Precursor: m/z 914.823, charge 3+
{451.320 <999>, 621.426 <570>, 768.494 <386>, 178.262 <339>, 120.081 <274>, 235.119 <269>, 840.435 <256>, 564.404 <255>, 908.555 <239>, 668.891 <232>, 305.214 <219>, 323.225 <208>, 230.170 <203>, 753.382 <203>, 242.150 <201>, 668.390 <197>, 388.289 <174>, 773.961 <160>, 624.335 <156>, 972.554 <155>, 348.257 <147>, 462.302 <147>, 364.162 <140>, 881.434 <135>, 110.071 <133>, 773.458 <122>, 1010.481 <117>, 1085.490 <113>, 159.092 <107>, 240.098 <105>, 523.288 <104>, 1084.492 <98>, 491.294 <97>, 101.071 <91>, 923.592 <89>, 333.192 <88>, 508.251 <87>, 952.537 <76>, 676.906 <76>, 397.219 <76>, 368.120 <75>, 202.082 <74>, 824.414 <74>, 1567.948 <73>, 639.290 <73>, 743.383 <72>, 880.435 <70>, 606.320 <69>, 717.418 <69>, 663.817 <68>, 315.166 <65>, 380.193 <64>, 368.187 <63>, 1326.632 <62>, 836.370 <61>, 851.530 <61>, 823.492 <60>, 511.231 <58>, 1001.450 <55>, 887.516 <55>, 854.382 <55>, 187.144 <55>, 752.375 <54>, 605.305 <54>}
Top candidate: LQPHEFQGGTFTISNLGM(ox)FGIK(tmtpro)
ID confidence: 0.90
Modified residues: oxidation on M18 and a TMTpro tag on K22
Cleavages seen: 9 of 21
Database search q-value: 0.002
Identified fragments: {"451.320": "y1", "564.404": "y2", "621.426": "y3", "768.494": "y4", "972.554": "y6", "242.150": "b2", "605.305": "b5", "752.375": "b6", "880.435": "b7", "851.530": "y5-CH4SO", "908.555": "y6-CH4SO", "315.166": "internal-ISN", "364.162": "internal-PHE", "511.231": "internal-PHEF", "639.290": "internal-PHEFQ", "101.071": "immonium Q", "110.071": "immonium H", "120.081": "immonium F", "305.214": "tag ion"}

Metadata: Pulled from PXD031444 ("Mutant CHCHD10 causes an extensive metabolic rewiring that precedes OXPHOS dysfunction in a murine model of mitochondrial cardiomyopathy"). This sample is of Mus musculus origin. Recorded for this sample: material: heart. The enzyme used for digestion was trypsin. Instrument: Orbitrap Fusion Lumos (fragmentation by HCD).